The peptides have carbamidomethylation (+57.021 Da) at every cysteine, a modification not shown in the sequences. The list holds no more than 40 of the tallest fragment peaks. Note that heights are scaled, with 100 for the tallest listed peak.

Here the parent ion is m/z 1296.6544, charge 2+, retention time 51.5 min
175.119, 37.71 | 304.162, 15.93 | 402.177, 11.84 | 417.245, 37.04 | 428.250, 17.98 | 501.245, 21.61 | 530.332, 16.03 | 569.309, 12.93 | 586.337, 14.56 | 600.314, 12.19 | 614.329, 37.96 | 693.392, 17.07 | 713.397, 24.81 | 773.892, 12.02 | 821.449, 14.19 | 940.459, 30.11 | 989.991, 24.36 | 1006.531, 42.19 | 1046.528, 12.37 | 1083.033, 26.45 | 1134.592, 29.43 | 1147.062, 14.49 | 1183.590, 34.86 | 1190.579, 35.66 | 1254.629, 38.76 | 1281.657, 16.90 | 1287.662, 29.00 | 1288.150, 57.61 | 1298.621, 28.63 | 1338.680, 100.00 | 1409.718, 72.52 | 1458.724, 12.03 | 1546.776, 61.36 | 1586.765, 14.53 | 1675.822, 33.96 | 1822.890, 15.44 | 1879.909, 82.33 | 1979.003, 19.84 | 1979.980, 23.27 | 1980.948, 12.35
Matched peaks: 175.119: y1 +R, 304.162: y2 +E, 417.245: y3 +L, 530.332: y4 +I, 693.392: y5 +Y, 821.449: y6 +Q, 1006.531: y8 +GQ, 1134.592: y9 +Q, 1281.657: y10 +F, 1338.680: y11 +G, 1409.718: y12 +A, 1546.776: y13 +H, 773.892: y13²⁺, 1675.822: y14 +E, 1822.890: y15 +F, 1879.909: y16 +G, 940.459: y16²⁺, 989.991: y17²⁺ +V, 1083.033: y18²⁺ +W, 1147.062: y20²⁺ +GA, 1190.579: y21²⁺ +S, 428.250: b5, 614.329: b6 +W, 713.397: b7 +V, 1046.528: b10 +GFE, 1183.590: b11 +H, 1254.629: b12 +A, 1458.724: b14 +GF, 1586.765: b15 +Q, 586.337: a6, 1288.150: parent-NH3²⁺, 402.177: internal SGAW
Leading candidate: VLSGAWVGFEHAGFQGQQYILER
Estimated confidence: almost certain
Precursor error: +0.8 ppm
Explained intensity: 86%
Source protein: Beta-crystallin A4 (CRYBA4, P53673)
Residues: 49-71

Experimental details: organism=Homo sapiens. Cleaved with trypsin. Fragmentation: HCD.